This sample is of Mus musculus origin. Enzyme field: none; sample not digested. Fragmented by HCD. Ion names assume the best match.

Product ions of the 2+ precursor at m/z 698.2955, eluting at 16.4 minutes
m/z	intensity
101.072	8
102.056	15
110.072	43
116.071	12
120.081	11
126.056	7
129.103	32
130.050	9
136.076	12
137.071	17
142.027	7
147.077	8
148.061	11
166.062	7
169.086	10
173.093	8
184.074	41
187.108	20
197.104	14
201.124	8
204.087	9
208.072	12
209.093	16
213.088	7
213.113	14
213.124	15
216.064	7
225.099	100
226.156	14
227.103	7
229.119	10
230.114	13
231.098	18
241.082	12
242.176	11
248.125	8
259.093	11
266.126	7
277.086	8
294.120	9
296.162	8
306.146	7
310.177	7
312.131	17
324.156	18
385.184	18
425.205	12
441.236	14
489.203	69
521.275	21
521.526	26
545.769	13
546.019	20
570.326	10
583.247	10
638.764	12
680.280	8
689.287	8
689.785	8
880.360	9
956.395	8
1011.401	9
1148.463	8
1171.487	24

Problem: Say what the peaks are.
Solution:
immonium Q 101.072
y1-H2O 102.056
immonium H 110.072
immonium Y 136.076
a2 197.104
b2 225.099
y2-H2O 230.114
y2-NH3 231.098
y2 248.125
b3-H2O 294.120
b3 312.131
y3 385.184
b11++ 638.764
precursor-H2O++ 689.287
precursor-NH3++ 689.785
b8 880.360
y8 956.395
b9 1011.401
b10 1148.463
y10 1171.487

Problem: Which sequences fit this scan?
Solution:
* SHSQGYGYMHQT	99%

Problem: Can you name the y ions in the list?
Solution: y2, y3, y8 and y10.

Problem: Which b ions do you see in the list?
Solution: b2, b3, b8, b9, b10 and b11.